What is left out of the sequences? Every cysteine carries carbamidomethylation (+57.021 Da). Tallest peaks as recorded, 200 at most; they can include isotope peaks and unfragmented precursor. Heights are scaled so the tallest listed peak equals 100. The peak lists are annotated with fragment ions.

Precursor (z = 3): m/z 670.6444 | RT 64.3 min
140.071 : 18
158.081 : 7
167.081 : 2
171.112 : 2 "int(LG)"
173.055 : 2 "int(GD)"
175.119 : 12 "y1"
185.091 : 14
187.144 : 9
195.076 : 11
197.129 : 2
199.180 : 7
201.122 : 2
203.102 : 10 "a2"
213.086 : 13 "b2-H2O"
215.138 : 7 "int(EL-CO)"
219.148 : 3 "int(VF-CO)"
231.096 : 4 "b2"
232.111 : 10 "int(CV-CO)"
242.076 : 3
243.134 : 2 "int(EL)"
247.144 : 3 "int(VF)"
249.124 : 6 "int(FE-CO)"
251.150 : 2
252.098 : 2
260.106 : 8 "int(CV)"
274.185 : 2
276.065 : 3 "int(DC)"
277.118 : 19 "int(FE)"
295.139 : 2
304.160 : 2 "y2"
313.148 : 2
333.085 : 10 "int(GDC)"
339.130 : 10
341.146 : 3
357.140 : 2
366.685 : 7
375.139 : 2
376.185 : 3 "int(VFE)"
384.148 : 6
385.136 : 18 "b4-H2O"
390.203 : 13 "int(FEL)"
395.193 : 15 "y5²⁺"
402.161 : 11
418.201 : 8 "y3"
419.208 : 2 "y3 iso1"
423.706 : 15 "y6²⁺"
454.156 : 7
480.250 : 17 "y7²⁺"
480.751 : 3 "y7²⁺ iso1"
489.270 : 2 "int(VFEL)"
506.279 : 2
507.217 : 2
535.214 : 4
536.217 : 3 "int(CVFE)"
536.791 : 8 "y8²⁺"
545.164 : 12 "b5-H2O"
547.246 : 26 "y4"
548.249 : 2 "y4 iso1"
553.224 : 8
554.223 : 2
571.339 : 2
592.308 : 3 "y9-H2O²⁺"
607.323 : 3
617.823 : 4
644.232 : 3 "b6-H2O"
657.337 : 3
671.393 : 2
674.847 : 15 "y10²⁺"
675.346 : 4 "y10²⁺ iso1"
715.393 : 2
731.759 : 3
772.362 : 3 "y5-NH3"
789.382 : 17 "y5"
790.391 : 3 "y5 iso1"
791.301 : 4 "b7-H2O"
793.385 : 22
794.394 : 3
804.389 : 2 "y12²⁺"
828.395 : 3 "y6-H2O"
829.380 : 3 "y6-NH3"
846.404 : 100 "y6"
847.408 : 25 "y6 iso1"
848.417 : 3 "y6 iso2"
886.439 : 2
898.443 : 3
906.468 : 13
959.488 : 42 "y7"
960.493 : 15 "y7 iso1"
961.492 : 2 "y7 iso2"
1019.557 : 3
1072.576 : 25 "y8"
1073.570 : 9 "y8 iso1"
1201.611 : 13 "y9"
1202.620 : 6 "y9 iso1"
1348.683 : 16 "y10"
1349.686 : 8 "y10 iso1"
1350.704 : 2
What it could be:
* ETGDCVFELLGK[GG]ENER [high]
Formula: C83H132N24O32S; Theoretical neutral mass: 2008.9160 Da; Precursor mass error: -2.3 ppm; Matched intensity: 73%; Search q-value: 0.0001; Protein: E3 ubiquitin-protein ligase RAD18 (Rad18, Q9QXK2); Protein positions: 140-155; Species: Mus musculus; Neutral mass: 2008.911 Da; Order not fixed by the main ion series: E1-T2, G3-D4, C5-V6

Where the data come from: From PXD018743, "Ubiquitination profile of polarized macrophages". Sample species: Mus musculus. Sample conditions: material: macrophages; treatment: interleukin-4; extract: K-ε-GG ubiquitin remnant peptide enrichment. Digestion enzyme: trypsin. Precursors were fragmented using HCD; instrument: Q Exactive.